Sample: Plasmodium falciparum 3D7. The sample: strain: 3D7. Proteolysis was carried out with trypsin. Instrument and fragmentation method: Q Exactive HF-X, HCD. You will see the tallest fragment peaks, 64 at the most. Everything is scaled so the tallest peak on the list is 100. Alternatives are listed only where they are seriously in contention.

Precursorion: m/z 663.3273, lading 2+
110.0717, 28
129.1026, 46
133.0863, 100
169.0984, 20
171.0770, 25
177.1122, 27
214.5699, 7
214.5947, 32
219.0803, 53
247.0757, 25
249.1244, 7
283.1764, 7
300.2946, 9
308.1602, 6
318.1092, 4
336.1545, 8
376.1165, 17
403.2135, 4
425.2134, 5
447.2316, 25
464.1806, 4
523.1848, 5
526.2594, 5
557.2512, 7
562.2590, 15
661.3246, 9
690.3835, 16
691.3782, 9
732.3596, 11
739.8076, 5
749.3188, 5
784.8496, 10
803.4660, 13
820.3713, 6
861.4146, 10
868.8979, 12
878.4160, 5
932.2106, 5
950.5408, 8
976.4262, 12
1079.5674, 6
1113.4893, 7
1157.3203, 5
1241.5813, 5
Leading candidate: DMEFIADMLLK
Match confidence: highly likely
Error: -0.5 ppm | Share of listed intensity explained: 30% | Cleavages seen: 4 of 10 | Protein match: Serine hydroxymethyltransferase (SHMT, Q8I566) | Protein positions: 386-396 | Neutral mass: 1324.640 Da | Order taken from the database: D1-M2, A6-K11
Labelled peaks:
y6	690.3835
y7	803.4660
y8	950.5408
y9	1079.5674
b2	247.0757
b3	376.1165
b4	523.1848
y1-H2O	129.1026
a2	219.0803
int ADM	318.1092